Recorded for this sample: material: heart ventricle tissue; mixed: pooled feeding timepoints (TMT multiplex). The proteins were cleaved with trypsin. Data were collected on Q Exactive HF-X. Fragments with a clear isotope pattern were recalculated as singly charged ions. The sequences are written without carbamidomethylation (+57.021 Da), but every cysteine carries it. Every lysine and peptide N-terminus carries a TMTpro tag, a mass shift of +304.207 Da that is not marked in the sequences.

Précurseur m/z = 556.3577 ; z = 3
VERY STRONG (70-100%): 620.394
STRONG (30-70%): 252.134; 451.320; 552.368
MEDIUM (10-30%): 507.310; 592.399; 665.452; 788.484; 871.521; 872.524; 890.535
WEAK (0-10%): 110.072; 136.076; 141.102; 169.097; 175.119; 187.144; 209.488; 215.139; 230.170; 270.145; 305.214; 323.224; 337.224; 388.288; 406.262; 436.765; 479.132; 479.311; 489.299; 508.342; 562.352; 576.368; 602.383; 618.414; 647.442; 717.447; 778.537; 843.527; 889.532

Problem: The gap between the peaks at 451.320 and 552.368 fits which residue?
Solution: With a residue mass of 101.048, threonine (T) matches the gap of 101.048.

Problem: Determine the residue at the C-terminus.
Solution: Lysine, written K.

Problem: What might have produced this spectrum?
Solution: TTLPATILTK
Estimated confidence: secure, 99%

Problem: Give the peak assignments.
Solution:
141.102 int PA-CO
169.097 int PA
187.144 int TL-CO
215.139 int TL
252.134 int PAT-H2O
270.145 int PAT
305.214 whole tag
406.262 b1
451.320 y1
479.311 a2
489.299 b2-H2O
507.310 b2
552.368 y2
592.399 a3
602.383 b3-H2O
620.394 b3
647.442 y3-H2O
665.452 y3
717.447 b4
778.537 y4
788.484 b5
871.521 b6-H2O
889.532 b6

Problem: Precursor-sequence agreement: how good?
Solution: m/z (calc) = 556.3581; error = -0.8 ppm.